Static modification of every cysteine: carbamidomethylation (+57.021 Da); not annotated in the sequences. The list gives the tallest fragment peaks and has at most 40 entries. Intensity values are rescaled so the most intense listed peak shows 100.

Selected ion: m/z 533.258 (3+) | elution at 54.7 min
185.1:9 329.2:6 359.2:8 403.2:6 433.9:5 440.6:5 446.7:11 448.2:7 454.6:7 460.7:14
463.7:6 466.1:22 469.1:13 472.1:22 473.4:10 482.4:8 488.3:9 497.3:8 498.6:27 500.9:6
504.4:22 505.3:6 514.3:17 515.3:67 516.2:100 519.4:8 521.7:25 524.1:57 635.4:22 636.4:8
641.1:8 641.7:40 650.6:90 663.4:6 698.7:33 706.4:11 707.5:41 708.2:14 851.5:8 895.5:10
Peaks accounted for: {"185.1": "b2", "359.2": "y3", "433.9": "y11^3+", "446.7": "b8^2+", "463.7": "y8-H2O^2+", "482.4": "b9^2+", "488.3": "y4", "497.3": "a5", "504.4": "y13^3+", "635.4": "y5", "636.4": "y5 13C", "650.6": "y11^2+", "706.4": "y6", "707.5": "y12^2+"}
Ranking: {"SPNPEEHTAFELAR": "highly likely, 90%"}
Mods: none
Formula: C69H104N20O24
Calculated mass: 1596.7532 Da
Backbone bonds with an ion: 7 of 13
Protein's organism: Thermaerobacillus caldiproteolyticus
Measured neutral mass: 1596.752 Da
Order not shown by the fragments: P4-T8, L12-R14

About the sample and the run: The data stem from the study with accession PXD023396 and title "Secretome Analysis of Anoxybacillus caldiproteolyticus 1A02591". Sample from Thermaerobacillus caldiproteolyticus. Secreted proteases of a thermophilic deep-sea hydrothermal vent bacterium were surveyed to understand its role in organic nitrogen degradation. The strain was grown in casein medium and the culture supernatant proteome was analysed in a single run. Sample details: strain: 1A02591; material: culture supernatant (secretome); medium: casein medium (0.3% casein, 0.2% yeast extract, artificial seawater, pH 7.5); time: 12 h growth at 55°C; extract: TCA/acetone precipitated proteins, trypsin digest; genome: JAEILW000000000. Digestion protease: trypsin. MS/MS on LTQ Orbitrap Elite, fragmentation by CID. Low-resolution MS/MS; allow 0.5 m/z on fragment masses.